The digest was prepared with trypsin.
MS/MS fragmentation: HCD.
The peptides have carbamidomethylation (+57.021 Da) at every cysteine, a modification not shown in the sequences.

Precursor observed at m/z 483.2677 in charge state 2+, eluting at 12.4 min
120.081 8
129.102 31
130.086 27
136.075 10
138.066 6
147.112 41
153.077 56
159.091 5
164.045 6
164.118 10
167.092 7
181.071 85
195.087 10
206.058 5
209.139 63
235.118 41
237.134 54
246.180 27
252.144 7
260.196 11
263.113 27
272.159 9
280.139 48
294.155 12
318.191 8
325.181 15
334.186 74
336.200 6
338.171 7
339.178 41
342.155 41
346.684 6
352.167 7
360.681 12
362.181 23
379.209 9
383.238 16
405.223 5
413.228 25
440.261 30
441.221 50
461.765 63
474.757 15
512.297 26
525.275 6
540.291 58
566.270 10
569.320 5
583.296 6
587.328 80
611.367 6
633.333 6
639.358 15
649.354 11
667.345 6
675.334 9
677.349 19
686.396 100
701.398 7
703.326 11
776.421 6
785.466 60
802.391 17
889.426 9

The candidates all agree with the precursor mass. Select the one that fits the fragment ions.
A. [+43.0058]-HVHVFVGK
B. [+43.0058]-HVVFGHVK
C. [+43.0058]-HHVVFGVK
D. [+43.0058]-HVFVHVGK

Candidate B. Matched b and y ions by option: 5 for A, 12 for B, 5 for C and 6 for D.

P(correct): 0.99
Marked peaks: F immonium at 120.081 | y1-18 at 129.102 | y1-17 at 130.086 | y1 at 147.112 | a1 at 153.077 | GH-28 internal at 167.092 | b1 at 181.071 | GH internal at 195.087 | HV-28 internal at 209.139 | HV internal at 237.134 | y2 at 246.180 | a2 at 252.144 | b2 at 280.139 | GHV internal at 294.155 | FGH internal at 342.155 | b6^2 at 360.681 | b3 at 379.209 | y3 at 383.238 | y4 at 440.261 | VFGH internal at 441.221 | p-17^2 at 474.757 | b5 at 583.296 | y5 at 587.328 | y6 at 686.396 | y7 at 785.466